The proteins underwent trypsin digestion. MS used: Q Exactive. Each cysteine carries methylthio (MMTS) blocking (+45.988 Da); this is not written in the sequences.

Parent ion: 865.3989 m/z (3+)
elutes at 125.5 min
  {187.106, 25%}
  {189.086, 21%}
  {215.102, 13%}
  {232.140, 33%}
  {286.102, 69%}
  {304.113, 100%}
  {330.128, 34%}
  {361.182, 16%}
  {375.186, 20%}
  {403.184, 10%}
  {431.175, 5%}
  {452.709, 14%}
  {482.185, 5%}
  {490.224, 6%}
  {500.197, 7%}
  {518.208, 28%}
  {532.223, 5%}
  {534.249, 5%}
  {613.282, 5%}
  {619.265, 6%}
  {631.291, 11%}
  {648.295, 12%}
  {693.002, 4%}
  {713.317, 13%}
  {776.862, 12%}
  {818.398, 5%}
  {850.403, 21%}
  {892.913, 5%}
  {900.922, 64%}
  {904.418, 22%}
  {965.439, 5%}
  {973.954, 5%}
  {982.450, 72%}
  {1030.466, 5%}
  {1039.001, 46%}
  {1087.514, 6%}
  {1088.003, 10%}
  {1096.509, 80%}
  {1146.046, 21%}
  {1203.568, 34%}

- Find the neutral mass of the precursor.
  Evaluating 3 × (m/z − 1.00728) gives 2593.175 Da.

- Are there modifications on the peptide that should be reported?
  No modifications to list.

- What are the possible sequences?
  STDVDLYTFKEIYDREEEEGR
Probability: 99%
Lower-ranked matches: none found

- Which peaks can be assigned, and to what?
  {"int. DV-CO": 187.106, "b2": 189.086, "int. DV": 215.102, "y2": 232.140, "b3-H2O": 286.102, "b3": 304.113, "int. DVD": 330.128, "y3": 361.182, "a4": 375.186, "b4": 403.184, "int. TDVD": 431.175, "y7^2": 452.709, "y4": 490.224, "b5-H2O": 500.197, "b5": 518.208, "b6-H2O": 613.282, "y5": 619.265, "b6": 631.291, "y10^2": 648.295, "y12^2": 776.862, "y13^2": 850.403, "y14^2": 900.922, "y7": 904.418, "y15^2": 982.450, "y16^2": 1039.001, "y17-H2O^2": 1087.514, "y17-NH3^2": 1088.003, "y17^2": 1096.509, "y18^2": 1146.046, "y19^2": 1203.568}

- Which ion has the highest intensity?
  Peak at m/z 304.113, assigned b3: the first 3 residues (STD), charge 1+.

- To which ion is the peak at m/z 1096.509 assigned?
  Ion y17^2 is the peak at m/z 1096.509: the last 17 residues (DLYTFKEIYDREEEEGR), charge 2+.

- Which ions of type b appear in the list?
  b2, b3, b4, b5 and b6.